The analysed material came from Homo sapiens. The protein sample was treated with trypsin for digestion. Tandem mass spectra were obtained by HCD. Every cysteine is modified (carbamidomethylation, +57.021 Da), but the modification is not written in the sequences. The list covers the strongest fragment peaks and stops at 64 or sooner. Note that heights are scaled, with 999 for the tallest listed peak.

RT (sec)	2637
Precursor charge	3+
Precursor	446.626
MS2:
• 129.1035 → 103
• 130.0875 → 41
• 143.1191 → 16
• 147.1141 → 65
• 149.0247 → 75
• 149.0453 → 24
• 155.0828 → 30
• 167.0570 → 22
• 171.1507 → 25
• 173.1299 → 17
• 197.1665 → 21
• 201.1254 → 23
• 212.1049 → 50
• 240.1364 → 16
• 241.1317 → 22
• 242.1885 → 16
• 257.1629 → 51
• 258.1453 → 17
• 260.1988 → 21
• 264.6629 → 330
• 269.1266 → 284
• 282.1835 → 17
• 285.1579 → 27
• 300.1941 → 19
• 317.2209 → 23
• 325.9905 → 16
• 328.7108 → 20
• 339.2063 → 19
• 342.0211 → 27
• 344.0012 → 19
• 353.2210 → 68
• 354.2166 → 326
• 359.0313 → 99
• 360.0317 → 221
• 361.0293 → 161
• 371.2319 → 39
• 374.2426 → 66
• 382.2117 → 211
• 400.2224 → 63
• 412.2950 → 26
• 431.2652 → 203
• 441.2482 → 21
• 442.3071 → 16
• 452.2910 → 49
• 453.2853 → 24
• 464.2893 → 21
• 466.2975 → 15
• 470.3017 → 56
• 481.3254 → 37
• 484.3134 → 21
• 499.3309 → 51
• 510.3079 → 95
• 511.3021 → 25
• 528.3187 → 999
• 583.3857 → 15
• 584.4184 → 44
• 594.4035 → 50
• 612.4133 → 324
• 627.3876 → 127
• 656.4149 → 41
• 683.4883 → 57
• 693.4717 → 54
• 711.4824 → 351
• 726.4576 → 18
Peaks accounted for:
- 147.1141: y1 +K
- 260.1988: y2 +L
- 317.2209: y3 +G
- 374.2426: y4 +G
- 431.2652: y5 +G
- 528.3187: y6 +P
- 264.6629: y6^2
- 627.3876: y7 +V
- 726.4576: y8 +V
- 129.1035: y1-H2O
- 130.0875: y1-NH3
- 242.1885: y2-H2O
- 300.1941: y3-NH3
- 282.1835: b2-NH3
- 143.1191: a1
- 155.0828: int(PG)
- 212.1049: int(PGG)
- 269.1266: int(PGGG)
- 285.1579: int(GGGL)
- 353.2210: int(GVVP)
- 382.2117: int(PGGGL)
Leading candidate: [+42.0106]-KKKKGVVPGGGLK - 0.90
Mods: acetylation on the N-terminus
Chemical formula: C61H112N18O15
Backbone bonds with an ion: 8 of 12
Source protein: Eukaryotic translation initiation factor 3 subunit J (EIF3J, O75822)
Residues: 221-233
Species: Homo sapiens